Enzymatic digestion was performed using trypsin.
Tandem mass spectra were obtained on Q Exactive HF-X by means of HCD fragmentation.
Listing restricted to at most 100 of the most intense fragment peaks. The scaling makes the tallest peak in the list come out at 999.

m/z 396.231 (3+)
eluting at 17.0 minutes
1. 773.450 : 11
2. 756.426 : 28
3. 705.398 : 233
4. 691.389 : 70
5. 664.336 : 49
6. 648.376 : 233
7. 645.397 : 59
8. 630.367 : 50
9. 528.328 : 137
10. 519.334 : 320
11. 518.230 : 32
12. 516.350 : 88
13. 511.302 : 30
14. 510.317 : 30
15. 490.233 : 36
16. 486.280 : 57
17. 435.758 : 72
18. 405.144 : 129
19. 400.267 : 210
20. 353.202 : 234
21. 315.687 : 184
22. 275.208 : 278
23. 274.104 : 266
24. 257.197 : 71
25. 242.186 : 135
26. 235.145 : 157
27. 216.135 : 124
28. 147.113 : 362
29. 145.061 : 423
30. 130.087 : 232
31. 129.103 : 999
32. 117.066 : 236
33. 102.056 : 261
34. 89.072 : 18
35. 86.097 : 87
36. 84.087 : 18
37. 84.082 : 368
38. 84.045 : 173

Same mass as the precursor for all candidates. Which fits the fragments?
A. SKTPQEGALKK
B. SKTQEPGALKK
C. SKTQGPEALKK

Answer: A
Matched b and y fragment ions: 8 for A, 6 for B and 5 for C.

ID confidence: 99%
Fragment matches:
- 84.045: immonium E-18
- 84.082: immonium K-17
- 86.097: immonium L/I
- 102.056: immonium E
- 129.103: y1-18
- 130.087: y1-17
- 147.113: y1
- 216.135: b2
- 257.197: y2-18
- 275.208: y2
- 435.758: y8^2+
- 486.280: y9^2+
- 516.350: y5
- 645.397: y6
- 756.426: y7-17
- 773.450: y7